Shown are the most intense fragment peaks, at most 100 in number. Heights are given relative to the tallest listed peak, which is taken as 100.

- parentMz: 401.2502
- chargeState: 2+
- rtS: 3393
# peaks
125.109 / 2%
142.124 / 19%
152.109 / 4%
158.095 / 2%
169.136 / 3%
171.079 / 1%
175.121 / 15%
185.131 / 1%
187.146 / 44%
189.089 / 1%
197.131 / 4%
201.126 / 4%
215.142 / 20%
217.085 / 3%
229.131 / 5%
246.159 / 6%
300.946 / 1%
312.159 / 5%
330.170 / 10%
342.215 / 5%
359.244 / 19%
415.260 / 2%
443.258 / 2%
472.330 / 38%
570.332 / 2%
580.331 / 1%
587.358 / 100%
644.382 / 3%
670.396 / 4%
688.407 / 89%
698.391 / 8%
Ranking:
* ITDIIAR | tentative, 50%
* ITDILAR | tentative, 50%
Fragment matches, taking the likeliest candidate:
587.358: y5
688.407: y6
187.146: a2
472.330: y4
215.142: b2
359.244: y3
175.121: y1
330.170: b3
246.159: y2
312.159: b3-H2O
342.215: y3-NH3
229.131: y2-NH3
670.396: y6-H2O
197.131: b2-H2O
217.085: int TD
570.332: y5-NH3
415.260: a4
443.258: b4
158.095: y1-NH3
189.089: int TD-CO
185.131: int IA

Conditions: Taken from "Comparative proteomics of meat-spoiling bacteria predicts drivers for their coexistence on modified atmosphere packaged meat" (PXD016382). Digest: trypsin. Run on Q Exactive HF-X, fragmented with HCD.